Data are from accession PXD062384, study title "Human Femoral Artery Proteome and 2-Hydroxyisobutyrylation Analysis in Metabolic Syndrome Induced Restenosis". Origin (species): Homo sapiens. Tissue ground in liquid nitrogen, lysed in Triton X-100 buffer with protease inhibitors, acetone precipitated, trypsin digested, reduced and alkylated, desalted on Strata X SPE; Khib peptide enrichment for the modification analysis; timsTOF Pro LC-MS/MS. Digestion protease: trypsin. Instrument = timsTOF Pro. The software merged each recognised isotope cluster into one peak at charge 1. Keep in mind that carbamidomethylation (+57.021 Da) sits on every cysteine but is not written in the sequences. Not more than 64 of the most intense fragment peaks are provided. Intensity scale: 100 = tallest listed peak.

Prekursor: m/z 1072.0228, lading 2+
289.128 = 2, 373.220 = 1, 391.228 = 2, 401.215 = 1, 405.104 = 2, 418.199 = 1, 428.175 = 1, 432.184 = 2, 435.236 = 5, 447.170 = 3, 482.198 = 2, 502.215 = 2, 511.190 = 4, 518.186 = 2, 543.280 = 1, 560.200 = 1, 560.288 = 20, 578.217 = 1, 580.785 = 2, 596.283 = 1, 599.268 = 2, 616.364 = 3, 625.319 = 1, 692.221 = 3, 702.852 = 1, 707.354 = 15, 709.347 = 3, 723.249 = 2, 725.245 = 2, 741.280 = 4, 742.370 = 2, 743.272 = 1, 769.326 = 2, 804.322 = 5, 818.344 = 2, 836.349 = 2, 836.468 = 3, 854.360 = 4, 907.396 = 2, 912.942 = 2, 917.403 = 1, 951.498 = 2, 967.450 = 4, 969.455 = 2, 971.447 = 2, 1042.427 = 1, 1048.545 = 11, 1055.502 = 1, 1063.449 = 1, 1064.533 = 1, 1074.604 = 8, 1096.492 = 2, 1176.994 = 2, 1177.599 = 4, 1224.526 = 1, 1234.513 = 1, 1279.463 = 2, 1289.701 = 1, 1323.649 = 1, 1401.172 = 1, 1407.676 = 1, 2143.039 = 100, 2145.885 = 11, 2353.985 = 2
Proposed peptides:
1) ETSEMYLIQPDSSVKPYR | very likely
PTMs: none
Calculated monoisotopic mass: 2142.0303 Da
Error: +0.3 ppm
Intensity explained: 50%
Bonds covered: 9 of 17
From protein: Fibrinogen beta chain (FGB, P02675)
Location: 250-267
Precursor neutral mass: 2142.031 Da
Specificity: one end was not made by the enzyme
Fragment annotation: p at 2143.04; y9 at 1048.55; y3 at 435.24; b7 at 854.36; b8 at 967.45; b6 at 741.28; b4 at 447.17; y7 at 836.47; b7-H2O at 836.35; y8 at 951.50; b5-H2O at 560.20; b5 at 578.22; y11 at 1289.70